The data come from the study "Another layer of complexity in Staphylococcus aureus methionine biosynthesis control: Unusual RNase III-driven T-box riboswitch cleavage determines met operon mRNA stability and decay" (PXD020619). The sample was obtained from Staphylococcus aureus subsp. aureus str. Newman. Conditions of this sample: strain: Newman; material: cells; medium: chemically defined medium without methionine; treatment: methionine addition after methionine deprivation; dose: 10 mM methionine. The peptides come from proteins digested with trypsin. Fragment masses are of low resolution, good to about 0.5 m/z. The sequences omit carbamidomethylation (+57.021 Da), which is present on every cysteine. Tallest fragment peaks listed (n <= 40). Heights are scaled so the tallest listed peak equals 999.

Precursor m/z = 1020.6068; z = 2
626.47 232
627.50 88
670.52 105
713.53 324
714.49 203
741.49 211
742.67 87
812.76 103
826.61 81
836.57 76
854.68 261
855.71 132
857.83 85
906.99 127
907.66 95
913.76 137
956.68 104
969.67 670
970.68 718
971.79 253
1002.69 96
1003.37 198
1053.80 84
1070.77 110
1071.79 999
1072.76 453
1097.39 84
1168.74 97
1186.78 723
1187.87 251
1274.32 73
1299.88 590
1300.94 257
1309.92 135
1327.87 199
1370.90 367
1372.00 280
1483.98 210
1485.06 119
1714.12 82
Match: KVVTELALDTGTVSPLLKR (99%)
Mods: none | Mass error: +0.0 ppm | Intensity explained: 90% | Bond coverage: 12 of 18 | Source protein: HTH-type transcriptional regulator MgrA (mgrA, P0C1S0) | Taxon: Staphylococcus aureus | Measured neutral mass: 2039.199 Da
Fragment matches: 626.47 (y5+); 713.53 (y6+); 812.76 (y7+); 913.76 (y8+); 970.68 (y9+); 1071.79 (y10+); 1186.78 (y11+); 1299.88 (y12+); 1370.90 (y13+); 1483.98 (y14+); 1714.12 (y16+); 857.83 (y16++); 956.68 (y18++); 670.52 (b6+); 741.49 (b7+); 854.68 (b8+); 969.67 (b9+); 1070.77 (b10+); 1327.87 (b13+); 1168.74 (y11-H2O+); 836.57 (b8-H2O+); 1309.92 (b13-H2O+); 826.61 (a8+); 1053.80 (y10-H2O+ or b10-NH3+); 627.50 (y5+ M+1); 855.71 (b8+ M+1); 971.79 (y9+ M+1); 1072.76 (y10+ M+1); 1187.87 (y11+ M+1); 1300.94 (y12+ M+1); 1372.00 (y13+ M+1); 1485.06 (y14+ M+1)